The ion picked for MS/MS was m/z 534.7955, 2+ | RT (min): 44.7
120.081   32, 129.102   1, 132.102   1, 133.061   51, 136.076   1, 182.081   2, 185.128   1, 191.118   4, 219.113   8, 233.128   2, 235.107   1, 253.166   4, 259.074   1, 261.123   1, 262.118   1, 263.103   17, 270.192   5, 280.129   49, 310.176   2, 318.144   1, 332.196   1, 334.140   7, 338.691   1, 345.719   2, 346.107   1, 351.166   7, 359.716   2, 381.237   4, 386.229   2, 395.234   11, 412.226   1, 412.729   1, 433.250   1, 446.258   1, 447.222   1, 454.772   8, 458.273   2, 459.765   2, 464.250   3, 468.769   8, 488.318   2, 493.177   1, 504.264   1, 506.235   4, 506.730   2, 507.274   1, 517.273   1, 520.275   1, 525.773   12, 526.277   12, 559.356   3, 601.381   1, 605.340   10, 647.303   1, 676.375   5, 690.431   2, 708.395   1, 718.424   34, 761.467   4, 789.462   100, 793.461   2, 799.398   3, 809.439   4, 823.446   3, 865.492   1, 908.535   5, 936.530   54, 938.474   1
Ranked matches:
1. LRTSFLAFN (confidence 99%)
PTMs: none | Theoretical neutral mass: 1067.5764 Da | Share of listed intensity explained: 84% | Measured neutral mass: 1067.576 Da | Residues whose order the peaks leave open: L1-R2, T3-S4
Annotation: 120.081 immonium F, 133.061 y1, 185.128 int(LA), 191.118 int(AF-28), 219.113 int(AF), 235.107 int(SF), 253.166 b2-17, 262.118 y2-18, 263.103 y2-17, 270.192 b2, 280.129 y2, 332.196 int(FLA), 334.140 y3-17, 351.166 y3, 359.716 b6^2, 386.229 b7-18^2, 395.234 b7^2, 447.222 y4-17, 458.273 b4, 459.765 b8-18^2, 464.250 y4, 468.769 b8^2, 526.277 precursor-17^2, 605.340 b5, 690.431 a6, 718.424 b6, 761.467 a7, 789.462 b7, 799.398 y7, 908.535 a8, 936.530 b8, 938.474 y8-17

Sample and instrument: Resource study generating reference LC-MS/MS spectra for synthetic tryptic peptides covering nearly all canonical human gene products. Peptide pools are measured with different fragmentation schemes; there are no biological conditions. Conditions of this sample: run type: standard. Fragmentation = HCD. The peptides are synthetic standards.